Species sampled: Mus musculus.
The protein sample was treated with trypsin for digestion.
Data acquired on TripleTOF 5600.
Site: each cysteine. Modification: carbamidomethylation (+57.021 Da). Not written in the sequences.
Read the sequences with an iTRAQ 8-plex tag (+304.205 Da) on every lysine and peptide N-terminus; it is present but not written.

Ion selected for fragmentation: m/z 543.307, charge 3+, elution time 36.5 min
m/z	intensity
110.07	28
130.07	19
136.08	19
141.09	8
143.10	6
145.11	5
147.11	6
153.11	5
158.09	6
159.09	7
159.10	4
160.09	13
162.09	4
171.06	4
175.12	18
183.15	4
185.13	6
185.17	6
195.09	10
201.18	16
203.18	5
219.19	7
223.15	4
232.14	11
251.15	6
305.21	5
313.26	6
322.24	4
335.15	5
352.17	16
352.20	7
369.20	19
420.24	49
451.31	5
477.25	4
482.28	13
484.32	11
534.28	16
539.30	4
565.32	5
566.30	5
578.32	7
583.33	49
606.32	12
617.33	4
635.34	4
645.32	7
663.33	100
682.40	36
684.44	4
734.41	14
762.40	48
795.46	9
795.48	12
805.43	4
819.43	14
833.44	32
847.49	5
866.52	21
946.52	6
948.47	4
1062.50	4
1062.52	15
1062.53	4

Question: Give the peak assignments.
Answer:
* 175.12 = y1
* 232.14 = y2
* 369.20 = y3
* 482.28 = y4
* 583.33 = y5
* 682.40 = y6
* 795.48 = y7
* 866.52 = y8
* 420.24 = b1
* 606.32 = b2
* 663.33 = b3
* 762.40 = b4
* 833.44 = b5
* 946.52 = b6
* 158.09 = y1-NH3
* 352.17 = y3-NH3
* 565.32 = y5-H2O
* 566.30 = y5-NH3
* 645.32 = b3-H2O
* 578.32 = a2
* 635.34 = a3
* 734.41 = a4
* 185.13 = internal AL
* 352.20 = internal TLH
* 110.07 = Imm-H
* 159.09 = Imm-W
* 305.21 = cleaved tag

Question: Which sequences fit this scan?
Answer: DWGVALVTLHGR
Conf.: very high
Alternatives: -

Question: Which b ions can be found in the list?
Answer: b1, b2, b3, b4, b5 and b6.

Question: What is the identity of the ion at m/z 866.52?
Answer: The peak at m/z 866.52 is y8: the last 8 residues (ALVTLHGR), charge 1+.

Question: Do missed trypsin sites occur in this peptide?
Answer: The peptide contains none.